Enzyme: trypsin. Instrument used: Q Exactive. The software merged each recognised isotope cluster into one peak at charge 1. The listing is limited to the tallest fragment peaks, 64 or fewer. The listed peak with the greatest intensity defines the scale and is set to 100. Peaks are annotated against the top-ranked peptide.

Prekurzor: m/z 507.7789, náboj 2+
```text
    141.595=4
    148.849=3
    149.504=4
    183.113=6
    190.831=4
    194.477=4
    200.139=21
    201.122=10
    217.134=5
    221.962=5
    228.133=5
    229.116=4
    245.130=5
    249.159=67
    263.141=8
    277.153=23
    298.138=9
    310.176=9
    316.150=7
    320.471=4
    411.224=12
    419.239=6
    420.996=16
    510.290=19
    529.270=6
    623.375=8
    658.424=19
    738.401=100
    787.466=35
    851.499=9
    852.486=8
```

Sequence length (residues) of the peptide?
Its length is 8 residues.

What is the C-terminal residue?
Lysine (K)

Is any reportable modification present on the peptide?
No reportable modification.

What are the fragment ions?
y2 +YK (310.18), y4 +SL (510.29), y5 +I (623.38), y6 +D (738.40), b2 +YL (277.15), a2 (249.16), int(IS-18) (183.11), int(IS) (201.12), int(LD) (229.12), int(DIS-18) (298.14), int(DIS) (316.15)

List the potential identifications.
YLDISLYK (99%)

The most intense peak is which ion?
The peak at m/z 738.401 is y6: the last 6 residues (DISLYK), charge 1+.

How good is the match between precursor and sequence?
Calculated m/z: 507.7790; error: -0.1 ppm.